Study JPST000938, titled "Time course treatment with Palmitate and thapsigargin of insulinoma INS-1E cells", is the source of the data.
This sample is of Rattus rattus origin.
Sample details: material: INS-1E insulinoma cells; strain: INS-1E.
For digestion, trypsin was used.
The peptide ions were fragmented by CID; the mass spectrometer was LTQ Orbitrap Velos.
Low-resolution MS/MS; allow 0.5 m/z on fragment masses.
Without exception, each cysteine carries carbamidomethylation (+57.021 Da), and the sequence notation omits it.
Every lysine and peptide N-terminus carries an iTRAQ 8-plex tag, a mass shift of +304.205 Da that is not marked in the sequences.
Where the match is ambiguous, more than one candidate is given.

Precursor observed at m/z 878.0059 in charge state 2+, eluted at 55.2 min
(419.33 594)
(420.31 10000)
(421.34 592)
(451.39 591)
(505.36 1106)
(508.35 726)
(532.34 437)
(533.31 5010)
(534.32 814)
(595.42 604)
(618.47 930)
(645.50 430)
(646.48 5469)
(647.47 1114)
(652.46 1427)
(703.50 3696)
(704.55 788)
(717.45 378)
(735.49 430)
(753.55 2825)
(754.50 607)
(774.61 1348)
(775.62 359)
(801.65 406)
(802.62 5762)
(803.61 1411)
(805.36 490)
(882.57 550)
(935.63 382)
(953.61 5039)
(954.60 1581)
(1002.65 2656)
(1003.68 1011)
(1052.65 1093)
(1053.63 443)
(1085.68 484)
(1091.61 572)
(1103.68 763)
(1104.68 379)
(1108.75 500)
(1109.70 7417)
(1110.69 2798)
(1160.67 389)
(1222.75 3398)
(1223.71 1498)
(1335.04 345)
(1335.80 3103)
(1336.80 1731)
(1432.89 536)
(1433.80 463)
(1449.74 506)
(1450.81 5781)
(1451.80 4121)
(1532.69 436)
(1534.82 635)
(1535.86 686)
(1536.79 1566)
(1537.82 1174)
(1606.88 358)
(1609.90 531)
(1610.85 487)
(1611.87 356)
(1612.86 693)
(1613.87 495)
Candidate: DIIGVAETGSGK
Match confidence: very high
Modifications: only the fixed ones | Formula: C62[13C]14H131N19[15N]2O25 | Calculated monoisotopic mass: 1754.0035 Da | Mass error: -3.6 ppm | Matched intensity: 78% | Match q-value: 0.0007 | Source protein: Probable ATP-dependent RNA helicase DDX23 (Ddx23, A6KC96) | Position in protein: 429-440 | Order not shown by the fragments: none
Labelled peaks: 420.31 b1; 1109.70 y9; 802.62 b5; 646.48 b3; 953.61 y7; 533.31 b2; 703.50 b4; 1222.75 y10; 1335.80 y11; 753.55 y5; 1110.69 y9 iso1; 1002.65 b7; 1336.80 y11 iso1; 954.60 y7 iso1; 1223.71 y10 iso1; 652.46 y4; 803.61 b5 iso1; 774.61 a5; 647.47 b3 iso1; 505.36 a2; 1052.65 y8; 1003.68 b7 iso1; 618.47 a3; 534.32 b2 iso1; 704.55 b4 iso1; 1103.68 b8; 508.35 y2; 754.50 y5 iso1; 595.42 y3; 421.34 b1 iso1; 451.39 y1; 1091.61 y9-H2O; 882.57 y6; 1085.68 b8-H2O; 1053.63 y8 iso1; 735.49 y5-H2O; 1160.67 b9; 935.63 y7-H2O; 1104.68 b8 iso1